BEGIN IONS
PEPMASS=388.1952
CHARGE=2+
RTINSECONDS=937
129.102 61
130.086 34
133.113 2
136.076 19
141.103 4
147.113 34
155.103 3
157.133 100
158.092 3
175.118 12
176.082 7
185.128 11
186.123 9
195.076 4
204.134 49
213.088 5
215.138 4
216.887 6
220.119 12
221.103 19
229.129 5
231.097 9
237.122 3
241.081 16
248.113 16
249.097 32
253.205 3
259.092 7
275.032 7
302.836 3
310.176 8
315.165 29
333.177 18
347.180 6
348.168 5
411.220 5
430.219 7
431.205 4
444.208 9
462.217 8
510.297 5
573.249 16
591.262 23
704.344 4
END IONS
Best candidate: AIEEEGK
Posterior probability: 0.99
Alternatives: none in contention
Elemental formula: C32H54N8O14
Theoretical neutral mass: 774.3759 Da
Bond coverage: 6 of 6
Order not fixed by the main ion series: none
Labelled peaks:
129.102	y1-H2O
130.086	y1-NH3
147.113	y1
157.133	a2
185.128	b2
186.123	y2-H2O
204.134	y2
231.097	internal EE-CO
241.081	internal EE-H2O
259.092	internal EE
315.165	y3-H2O
333.177	y3
444.208	y4-H2O
462.217	y4
573.249	y5-H2O
591.262	y5
704.344	y6

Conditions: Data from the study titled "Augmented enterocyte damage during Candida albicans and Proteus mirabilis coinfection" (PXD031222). Species in the dataset: Candida albicans and Proteus mirabilis HI4320. Protein cleavage by trypsin. Measurements were performed with Q Exactive HF as the instrument.